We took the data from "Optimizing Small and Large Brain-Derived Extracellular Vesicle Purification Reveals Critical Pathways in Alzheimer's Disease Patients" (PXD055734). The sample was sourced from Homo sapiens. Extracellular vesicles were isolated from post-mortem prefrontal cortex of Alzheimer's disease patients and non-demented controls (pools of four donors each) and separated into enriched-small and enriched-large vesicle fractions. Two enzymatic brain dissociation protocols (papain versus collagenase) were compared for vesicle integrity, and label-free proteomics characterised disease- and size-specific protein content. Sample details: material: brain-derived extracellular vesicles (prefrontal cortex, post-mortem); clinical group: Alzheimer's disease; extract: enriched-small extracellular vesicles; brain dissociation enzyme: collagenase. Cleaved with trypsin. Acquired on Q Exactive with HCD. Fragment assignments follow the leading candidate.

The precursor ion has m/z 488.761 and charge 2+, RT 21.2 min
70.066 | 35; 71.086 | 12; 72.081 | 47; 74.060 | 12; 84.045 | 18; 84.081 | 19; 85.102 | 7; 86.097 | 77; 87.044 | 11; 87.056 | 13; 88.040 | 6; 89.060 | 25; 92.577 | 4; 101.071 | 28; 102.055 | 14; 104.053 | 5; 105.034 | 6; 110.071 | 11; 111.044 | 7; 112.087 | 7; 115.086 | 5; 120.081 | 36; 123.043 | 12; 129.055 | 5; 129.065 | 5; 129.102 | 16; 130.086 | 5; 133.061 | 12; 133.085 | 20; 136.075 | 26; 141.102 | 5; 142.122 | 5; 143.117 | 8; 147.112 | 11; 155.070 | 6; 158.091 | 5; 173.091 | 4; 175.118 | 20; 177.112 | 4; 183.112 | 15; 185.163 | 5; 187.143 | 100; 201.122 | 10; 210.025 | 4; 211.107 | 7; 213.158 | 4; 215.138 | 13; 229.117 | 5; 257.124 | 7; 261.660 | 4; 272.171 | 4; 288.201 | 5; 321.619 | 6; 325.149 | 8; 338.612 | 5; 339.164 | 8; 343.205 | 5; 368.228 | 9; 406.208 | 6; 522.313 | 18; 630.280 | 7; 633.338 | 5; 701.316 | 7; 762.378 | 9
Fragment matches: y1 +K at 147.11, y3 +QM at 406.21, y5 +VQ at 633.34, y6 +E at 762.38, b2 +TI at 215.14, y1-H2O at 129.10, y1-NH3 at 130.09, a1 at 74.06, a2 at 187.14, Imm-V at 72.08, Imm-E-H2O at 84.05, Imm-K-NH3 at 84.08, Imm-L/I at 86.10, Imm-Q at 101.07, Imm-E at 102.06, Imm-M at 104.05
Matches:
1) TIEVQQMK: 0.45
2) other: 0.55